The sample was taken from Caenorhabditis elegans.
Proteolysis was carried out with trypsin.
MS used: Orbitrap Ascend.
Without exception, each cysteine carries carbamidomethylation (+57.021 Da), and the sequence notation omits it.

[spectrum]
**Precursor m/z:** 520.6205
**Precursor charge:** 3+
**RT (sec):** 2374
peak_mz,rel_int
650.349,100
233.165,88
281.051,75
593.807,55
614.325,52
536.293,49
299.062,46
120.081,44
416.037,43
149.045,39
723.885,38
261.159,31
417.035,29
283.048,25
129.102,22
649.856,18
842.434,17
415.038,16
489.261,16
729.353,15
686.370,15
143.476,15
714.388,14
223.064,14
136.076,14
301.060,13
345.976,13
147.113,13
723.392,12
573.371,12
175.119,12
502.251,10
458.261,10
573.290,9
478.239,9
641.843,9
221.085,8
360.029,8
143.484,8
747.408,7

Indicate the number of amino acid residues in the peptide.
13 residues.

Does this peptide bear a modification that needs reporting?
Yes, it has deamidation on N4.

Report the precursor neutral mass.
1558.840 Da, calculated as (m/z − 1.00728) × 3.

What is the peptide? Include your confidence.
LFLN(deam)TKIDPNQQK
Conf.: very strong

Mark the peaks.
immonium F (120.081) | y1-H2O (129.102) | y1 (147.113) | a2 (233.165) | b2 (261.159) | int. LN(deam)TK (458.261) | y9^2 (536.293) | b5-NH3 (573.290) | y10^2 (593.807) | y5 (614.325) | y11^2 (650.349) | y12^2 (723.885) | y6 (729.353) | y7 (842.434)